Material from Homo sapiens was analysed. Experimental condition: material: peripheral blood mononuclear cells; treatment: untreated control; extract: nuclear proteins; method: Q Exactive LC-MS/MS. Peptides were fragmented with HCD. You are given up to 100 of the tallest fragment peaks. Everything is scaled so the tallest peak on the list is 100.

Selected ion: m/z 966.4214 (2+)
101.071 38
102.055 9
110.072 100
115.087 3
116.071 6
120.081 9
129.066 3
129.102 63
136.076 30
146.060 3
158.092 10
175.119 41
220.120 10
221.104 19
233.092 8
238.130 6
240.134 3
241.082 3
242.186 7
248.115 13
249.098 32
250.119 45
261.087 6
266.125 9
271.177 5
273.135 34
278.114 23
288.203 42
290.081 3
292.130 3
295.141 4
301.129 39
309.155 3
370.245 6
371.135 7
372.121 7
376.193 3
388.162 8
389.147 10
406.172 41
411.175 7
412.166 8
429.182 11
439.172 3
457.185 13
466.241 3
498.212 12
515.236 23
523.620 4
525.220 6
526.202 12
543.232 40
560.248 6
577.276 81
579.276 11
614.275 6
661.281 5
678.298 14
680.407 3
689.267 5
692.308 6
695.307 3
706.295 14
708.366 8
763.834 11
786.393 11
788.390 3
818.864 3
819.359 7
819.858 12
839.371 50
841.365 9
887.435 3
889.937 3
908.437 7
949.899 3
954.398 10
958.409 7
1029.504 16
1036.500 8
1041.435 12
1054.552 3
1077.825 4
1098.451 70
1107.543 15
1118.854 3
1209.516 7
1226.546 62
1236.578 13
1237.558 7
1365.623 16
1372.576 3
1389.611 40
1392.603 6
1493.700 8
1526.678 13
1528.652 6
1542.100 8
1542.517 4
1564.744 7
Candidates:
  NYQHYKGSDFDC(+57.02)ELR, confident
Mods: carbamidomethylation on C12
Elemental formula: C83H118N24O28S
Calculated mass: 1930.8268 Da
Backbone bonds with an ion: 12 of 14
Protein match: Heterogeneous nuclear ribonucleoprotein K (HNRNPK, P61978)
Precursor neutral mass: 1930.828 Da
Annotated peaks:
175.119  y1 +R
288.203  y2 +L
577.276  y4 +C(+57.02)E
692.308  y5 +D
839.371  y6 +F
954.398  y7 +D
1041.435  y8 +S
1098.451  y9 +G
1226.546  y10 +K
1389.611  y11 +Y
695.307  y11 2+
1526.678  y12 +H
763.834  y12 2+
278.114  b2 +NY
406.172  b3 +Q
543.232  b4 +H
706.295  b5 +Y
158.092  y1-NH3
271.177  y2-NH3
560.248  y4-NH3
1209.516  y10-NH3
1372.576  y11-NH3
818.864  y13-H2O 2+
819.359  y13-NH3 2+
261.087  b2-NH3
388.162  b3-H2O
389.147  b3-NH3
525.220  b4-H2O
526.202  b4-NH3
689.267  b5-NH3
250.119  a2
515.236  a4
678.298  a5
238.130  int. QH-CO
266.125  int. QH
273.135  int. HY-CO
290.081  int. C(+57.02)E
292.130  int. YQ
301.129  int. HY
101.071  immonium Q
102.055  immonium E
110.072  immonium H
120.081  immonium F
136.076  immonium Y
819.858  y13-NH3 2+ M+1